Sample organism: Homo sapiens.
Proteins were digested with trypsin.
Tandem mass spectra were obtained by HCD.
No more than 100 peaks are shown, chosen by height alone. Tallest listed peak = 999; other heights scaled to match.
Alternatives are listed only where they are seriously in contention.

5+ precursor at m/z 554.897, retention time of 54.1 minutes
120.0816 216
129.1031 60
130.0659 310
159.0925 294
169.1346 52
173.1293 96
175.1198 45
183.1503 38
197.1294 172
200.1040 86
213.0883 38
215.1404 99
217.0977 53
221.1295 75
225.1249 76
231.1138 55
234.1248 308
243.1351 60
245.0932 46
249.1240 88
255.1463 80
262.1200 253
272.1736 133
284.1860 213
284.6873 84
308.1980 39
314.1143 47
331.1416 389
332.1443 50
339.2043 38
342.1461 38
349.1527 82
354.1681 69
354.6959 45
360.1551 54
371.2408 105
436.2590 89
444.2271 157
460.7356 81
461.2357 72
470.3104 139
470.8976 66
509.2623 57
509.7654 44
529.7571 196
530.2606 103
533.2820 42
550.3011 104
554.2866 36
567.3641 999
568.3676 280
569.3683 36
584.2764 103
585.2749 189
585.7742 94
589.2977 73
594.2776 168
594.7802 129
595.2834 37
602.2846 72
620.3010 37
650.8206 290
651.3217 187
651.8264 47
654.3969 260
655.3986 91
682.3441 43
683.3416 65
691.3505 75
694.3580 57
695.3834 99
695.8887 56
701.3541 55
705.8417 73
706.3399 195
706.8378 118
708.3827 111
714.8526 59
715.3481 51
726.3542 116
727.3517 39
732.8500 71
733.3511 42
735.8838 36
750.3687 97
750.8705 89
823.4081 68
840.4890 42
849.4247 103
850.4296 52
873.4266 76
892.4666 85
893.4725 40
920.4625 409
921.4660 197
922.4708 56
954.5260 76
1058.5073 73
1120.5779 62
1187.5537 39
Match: NFSLPDSGARPPAAPPLQNWSPVVPR
Certainty: 0.99
Elemental formula: C126H192N36O35 | Monoisotopic mass: 2769.4351 Da | Share of listed intensity explained: 46% | Observed mass: 2769.449 Da
Ions assigned: 175.1198 [y1], 272.1736 [y2], 371.2408 [y3], 470.3104 [y4], 567.3641 [y5], 284.1860 [y5 2+], 654.3969 [y6], 954.5260 [y8], 695.3834 [y12 2+], 262.1200 [b2], 349.1527 [b3], 691.3505 [b14 2+], 255.1463 [y2-NH3], 533.2820 [y9-NH3 2+], 245.0932 [b2-NH3], 331.1416 [b3-H2O], 444.2271 [b4-H2O], 682.3441 [b14-H2O 2+], 234.1248 [a2], 169.1346 [int(PV-CO)], 197.1294 [int(PV)], 213.0883 [int(PD)], 308.1980 [int(PPL)], 339.2043 [int(PLQ)], 436.2590 [int(PPLQ)], 550.3011 [int(PPLQN)], 120.0816 [immonium F], 159.0925 [immonium W], 284.6873 [y5 2+ 13C], 332.1443 [b3-H2O 13C], 568.3676 [y5 13C], 569.3683 [y5 13C2], 655.3986 [y6 13C], 695.8887 [y12 2+ 13C]